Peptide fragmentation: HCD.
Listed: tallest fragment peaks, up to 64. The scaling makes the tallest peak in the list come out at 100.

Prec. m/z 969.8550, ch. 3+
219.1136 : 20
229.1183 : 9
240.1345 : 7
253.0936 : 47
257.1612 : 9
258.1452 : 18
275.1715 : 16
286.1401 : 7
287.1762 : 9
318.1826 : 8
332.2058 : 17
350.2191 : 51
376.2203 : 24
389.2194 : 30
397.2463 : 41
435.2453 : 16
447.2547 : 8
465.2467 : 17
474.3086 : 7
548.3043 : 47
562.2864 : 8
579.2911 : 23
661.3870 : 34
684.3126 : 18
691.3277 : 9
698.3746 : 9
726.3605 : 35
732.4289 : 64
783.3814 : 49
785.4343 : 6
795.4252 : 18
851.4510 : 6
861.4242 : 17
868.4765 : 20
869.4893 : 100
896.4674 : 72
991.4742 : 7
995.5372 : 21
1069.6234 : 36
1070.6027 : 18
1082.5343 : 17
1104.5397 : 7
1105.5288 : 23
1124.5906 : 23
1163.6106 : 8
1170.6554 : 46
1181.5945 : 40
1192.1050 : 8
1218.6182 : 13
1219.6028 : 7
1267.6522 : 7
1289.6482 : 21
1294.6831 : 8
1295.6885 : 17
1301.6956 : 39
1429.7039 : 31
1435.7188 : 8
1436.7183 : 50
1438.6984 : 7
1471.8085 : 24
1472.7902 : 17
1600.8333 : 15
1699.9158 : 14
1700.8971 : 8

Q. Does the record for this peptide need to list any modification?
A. None to report.

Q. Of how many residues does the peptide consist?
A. Residues: 27.

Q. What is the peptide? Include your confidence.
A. LAKVIHDNFGIVEGLMTTVHAITATQK
Probability: 0.90

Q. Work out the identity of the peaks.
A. 275.1715 y2, 376.2203 y3, 447.2547 y4, 548.3043 y5, 661.3870 y6, 732.4289 y7, 869.4893 y8, 435.2453 y8²⁺, 1170.6554 y11, 1301.6956 y12, 1471.8085 y14, 1600.8333 y15, 1699.9158 y16, 1192.1050 y22²⁺, 257.1612 y2-H2O, 258.1452 y2-NH3, 1289.6482 y24-NH3²⁺, 795.4252 b15-NH3²⁺, 286.1401 VEG internal, 318.1826 FGI internal, 350.2191 VIH internal, 465.2467 VIHD internal

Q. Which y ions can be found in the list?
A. y2, y3, y4, y5, y6, y7, y8, y11, y12, y14, y15, y16 and y22.